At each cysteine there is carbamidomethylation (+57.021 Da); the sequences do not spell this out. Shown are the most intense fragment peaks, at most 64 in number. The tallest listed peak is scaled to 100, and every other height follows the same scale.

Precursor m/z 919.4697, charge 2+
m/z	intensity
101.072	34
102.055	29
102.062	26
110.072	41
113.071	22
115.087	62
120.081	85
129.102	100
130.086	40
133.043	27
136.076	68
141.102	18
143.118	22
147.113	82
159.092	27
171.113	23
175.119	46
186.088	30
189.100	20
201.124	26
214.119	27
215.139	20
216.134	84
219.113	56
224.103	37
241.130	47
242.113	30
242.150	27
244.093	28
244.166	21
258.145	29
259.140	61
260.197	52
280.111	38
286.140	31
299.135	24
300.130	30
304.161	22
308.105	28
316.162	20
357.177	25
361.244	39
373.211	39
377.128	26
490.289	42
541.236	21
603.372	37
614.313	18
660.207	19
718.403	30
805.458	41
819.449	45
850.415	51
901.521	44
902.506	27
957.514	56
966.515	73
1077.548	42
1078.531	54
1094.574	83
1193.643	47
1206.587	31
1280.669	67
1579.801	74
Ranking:
1. TR[Deamidated]GGGQSVQFTDIETLK	90%
Chemical formula: C78H128N22O29 | Calculated mass: 1836.9218 Da | Precursor error: +1.7 ppm | Matched intensity: 50% | Measured neutral mass: 1836.925 Da
Fragment annotation: {"101.072": "Q immonium", "102.055": "E immonium", "120.081": "F immonium", "129.102": "y1-18", "130.086": "y1-17", "147.113": "y1", "186.088": "int. GQ", "215.139": "int. TL", "241.130": "b2-18", "242.113": "b2-17", "259.140": "b2", "260.197": "y2", "299.135": "b3-17", "300.130": "int. GGGQ", "316.162": "b3", "361.244": "y3", "490.289": "y4", "541.236": "b6-17", "603.372": "y5", "718.403": "y6", "819.449": "y7", "966.515": "y8", "1077.548": "y9-17", "1094.574": "y9", "1193.643": "y10", "1280.669": "y11", "1579.801": "y15"}

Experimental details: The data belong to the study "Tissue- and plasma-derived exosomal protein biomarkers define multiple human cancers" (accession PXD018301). The study's record names Homo sapiens and Mus musculus. Recorded for this sample: strain: 4T1 (breast cancer cell line); material: exosomes from cell culture supernatant; extract: sequential ultracentrifugation, tryptic digest. Protease used: trypsin. MS2 fragmentation method: HCD.